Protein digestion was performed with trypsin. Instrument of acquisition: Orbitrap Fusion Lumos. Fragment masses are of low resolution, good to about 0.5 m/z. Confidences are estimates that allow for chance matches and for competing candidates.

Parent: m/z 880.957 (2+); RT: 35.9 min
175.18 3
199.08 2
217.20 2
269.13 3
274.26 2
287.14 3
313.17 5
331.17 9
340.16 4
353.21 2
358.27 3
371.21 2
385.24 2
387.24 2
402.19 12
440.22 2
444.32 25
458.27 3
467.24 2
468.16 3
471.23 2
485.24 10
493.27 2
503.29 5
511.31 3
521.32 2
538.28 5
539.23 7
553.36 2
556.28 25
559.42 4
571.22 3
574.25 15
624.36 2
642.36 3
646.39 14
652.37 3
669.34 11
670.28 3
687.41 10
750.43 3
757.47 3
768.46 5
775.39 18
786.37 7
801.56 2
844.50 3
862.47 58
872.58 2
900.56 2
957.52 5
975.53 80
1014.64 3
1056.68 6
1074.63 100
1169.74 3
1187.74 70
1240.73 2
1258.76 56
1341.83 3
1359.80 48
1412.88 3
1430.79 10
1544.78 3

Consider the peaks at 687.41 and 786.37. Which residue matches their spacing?
Measured gap 98.96 versus residue mass 99.07: a match to valine (V).

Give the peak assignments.
175.18 = y1; 274.26 = y2; 387.24 = y3; 444.32 = y4; 559.42 = y5; 646.39 = y6; 775.39 = y7; 862.47 = y8; 975.53 = y9; 1074.63 = y10; 1187.74 = y11; 1258.76 = y12; 1359.80 = y13; 1430.79 = y14; 1544.78 = y15; 217.20 = b2; 331.17 = b3; 402.19 = b4; 503.29 = b5; 574.25 = b6; 687.41 = b7; 786.37 = b8; 757.47 = y7-H2O; 844.50 = y8-H2O; 957.52 = y9-H2O; 1056.68 = y10-H2O; 1169.74 = y11-H2O; 1240.73 = y12-H2O; 1341.83 = y13-H2O; 1412.88 = y14-H2O; 199.08 = b2-H2O; 313.17 = b3-H2O; 385.24 = b4-NH3; 485.24 = b5-H2O; 556.28 = b6-H2O; 669.34 = b7-H2O; 768.46 = b8-H2O

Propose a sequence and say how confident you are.
DTNATAIVLSESDGLVR
Estimated probability: 99%

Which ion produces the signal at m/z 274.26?
The ion observed at m/z 274.26 is y2. It represents the last 2 residues (VR), charge 1+.

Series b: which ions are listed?
b2, b3, b4, b5, b6, b7 and b8.